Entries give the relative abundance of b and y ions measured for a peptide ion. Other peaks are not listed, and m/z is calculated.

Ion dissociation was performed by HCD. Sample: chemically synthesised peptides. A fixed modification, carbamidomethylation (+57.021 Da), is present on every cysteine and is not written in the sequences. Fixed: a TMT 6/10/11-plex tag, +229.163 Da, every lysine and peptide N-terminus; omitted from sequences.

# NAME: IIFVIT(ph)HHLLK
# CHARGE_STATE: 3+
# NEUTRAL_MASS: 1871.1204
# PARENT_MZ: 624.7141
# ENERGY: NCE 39
# m/z (Th)	Int.	assignment
343.254	35	b1
370.255	42	y4(2+)
376.276	71	y1
438.784	8	y5(2+)
456.338	30	b2
489.360	98	y2
602.444	100	y3
603.407	47	b3
702.475	41	b4
739.503	34	y4
815.559	20	b5
876.562	4	y5
END

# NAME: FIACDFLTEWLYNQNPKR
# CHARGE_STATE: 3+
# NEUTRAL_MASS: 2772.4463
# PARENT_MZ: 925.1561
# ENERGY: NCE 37
# m/z (Th)	Int.	assignment
175.119	25	y1
315.218	11	y3(2+)
372.240	4	y4(2+)
377.239	82	b1
490.323	54	b2
493.291	11	y6(2+)
561.360	39	b3
574.822	14	y7(2+)
629.430	21	y3
631.364	7	y8(2+)
721.390	14	b4
724.404	36	y9(2+)
743.473	18	y4
788.925	7	y10(2+)
836.417	100	b5
839.449	18	y11(2+)
871.531	11	y5
895.991	7	y12(2+)
969.525	25	y13(2+)
983.486	43	b6
985.574	21	y6
1027.039	7	y14(2+)
1096.570	18	b7
1107.054	7	y15(2+)
1142.573	21	y16(2+)
1148.637	39	y7
1197.618	11	b8
1199.115	11	y17(2+)
1261.721	21	y8
1300.175	7	b17(2+)
1326.660	25	b9
1447.801	11	y9
1576.843	4	y10
1677.891	7	y11
END

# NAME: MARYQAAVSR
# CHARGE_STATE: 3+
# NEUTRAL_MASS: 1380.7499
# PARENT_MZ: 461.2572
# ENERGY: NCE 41
# m/z (Th)	Int.	assignment
175.119	100	y1
262.151	23	y2
294.678	14	b3(2+)
361.211	56	b1
376.210	6	b4(2+)
432.248	70	b2
440.239	16	b5(2+)
475.758	32	b6(2+)
503.294	55	y5
511.276	43	b7(2+)
560.810	5	b8(2+)
631.352	27	y6
751.412	10	b4
794.416	36	y7
1021.545	7	b7
END

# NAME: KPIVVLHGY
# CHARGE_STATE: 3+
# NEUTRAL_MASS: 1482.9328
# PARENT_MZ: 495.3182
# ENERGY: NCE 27
# m/z (Th)	Int.	assignment
182.081	2	y1
239.103	7	y2
294.218	7	b1(2+)
376.162	9	y3
399.286	2	b3(2+)
448.820	11	b4(2+)
489.246	1	y4
498.355	54	b5(2+)
554.897	100	b6(2+)
587.428	2	b1
623.426	7	b7(2+)
897.519	3	y8
995.702	2	b5
1108.786	2	b6
END

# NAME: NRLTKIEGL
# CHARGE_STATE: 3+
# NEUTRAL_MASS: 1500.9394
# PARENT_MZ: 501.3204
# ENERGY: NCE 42
# m/z (Th)	Int.	assignment
132.102	100	y1
189.123	83	y2
250.661	70	b2(2+)
318.166	10	y3
344.213	40	b1
357.727	13	b4(2+)
431.250	7	y4
536.356	20	b5(2+)
657.419	7	b7(2+)
714.446	57	b4
788.508	17	y5
889.556	23	y6
1002.640	13	y7
END

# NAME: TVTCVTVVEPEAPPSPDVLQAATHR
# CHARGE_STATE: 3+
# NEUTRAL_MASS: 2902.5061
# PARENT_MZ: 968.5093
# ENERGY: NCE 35
# m/z (Th)	Int.	assignment
175.119	39	y1
331.218	17	b1
413.226	7	y3
430.286	26	b2
484.263	10	y4
531.334	16	b3
554.299	18	y10(2+)
555.300	21	y5
646.341	9	y12(2+)
683.358	22	y6
691.365	64	b4
694.868	87	y13(2+)
790.433	60	b5
796.442	27	y7
891.481	92	b6
895.511	55	y8
990.549	71	b7
1010.538	10	y9
1089.618	59	b8
1107.591	54	y10
1194.623	24	y11
1218.660	54	b9
1291.675	64	y12
1388.728	100	y13
1459.765	12	y14
1685.861	22	y16
END